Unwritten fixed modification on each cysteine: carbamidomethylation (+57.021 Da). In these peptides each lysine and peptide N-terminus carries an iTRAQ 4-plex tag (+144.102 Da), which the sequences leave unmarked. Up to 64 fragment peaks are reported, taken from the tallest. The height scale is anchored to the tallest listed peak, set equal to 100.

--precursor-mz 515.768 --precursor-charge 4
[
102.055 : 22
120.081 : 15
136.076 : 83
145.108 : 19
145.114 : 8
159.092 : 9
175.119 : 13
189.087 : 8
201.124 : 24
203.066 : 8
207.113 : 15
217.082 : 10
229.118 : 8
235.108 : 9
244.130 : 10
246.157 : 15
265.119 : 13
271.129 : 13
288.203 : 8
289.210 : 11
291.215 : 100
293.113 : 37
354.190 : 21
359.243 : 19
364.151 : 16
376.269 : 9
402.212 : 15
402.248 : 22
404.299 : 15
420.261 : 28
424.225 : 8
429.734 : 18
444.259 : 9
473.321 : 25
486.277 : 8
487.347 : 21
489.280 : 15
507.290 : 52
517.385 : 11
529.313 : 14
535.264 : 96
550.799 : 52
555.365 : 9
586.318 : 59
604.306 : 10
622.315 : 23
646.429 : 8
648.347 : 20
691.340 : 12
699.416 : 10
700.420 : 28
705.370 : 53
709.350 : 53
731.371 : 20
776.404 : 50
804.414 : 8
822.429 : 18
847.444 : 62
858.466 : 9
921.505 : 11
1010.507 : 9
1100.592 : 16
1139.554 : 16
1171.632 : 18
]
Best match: FQDLGAAYEVLSDSEK
Assignment confidence: 0.99
Chemical formula: C86[13C]6H142N20[15N]2O31
Theoretical neutral mass: 2059.0353 Da
Intensity explained: 64%
Backbone bonds with an ion: 13 of 15
Precursor neutral mass: 2059.043 Da
Stretches of unproven order: F1-D3
Identified fragments: y1 291.215; y2 420.261; y3 507.290; y4 622.315; y5 709.350; y6 822.429; y7 921.505; b3 535.264; b4 648.347; b5 705.370; b6 776.404; b7 847.444; b8 1010.507; b9 1139.554; y2-H2O 402.248; y3-H2O 489.280; y4-H2O 604.306; y5-H2O 691.340; int. SE-CO 189.087; int. LS 201.124; int. SD 203.066; int. AY-CO 207.113; int. SE 217.082; int. DL 229.118; int. AY 235.108; int. YE-CO 265.119; int. YE 293.113; int. AYE 364.151; immonium E 102.055; immonium F 120.081; immonium Y 136.076; tag ion 145.108

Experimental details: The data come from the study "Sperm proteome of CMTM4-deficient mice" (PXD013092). The biological material was derived from Mus musculus. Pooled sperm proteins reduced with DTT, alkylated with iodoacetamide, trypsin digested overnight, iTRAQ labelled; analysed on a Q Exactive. Conditions of this sample: material: sperm; itraq mix: Cmtm4 knockout and wild type. Protease used: trypsin. Spectra from Q Exactive.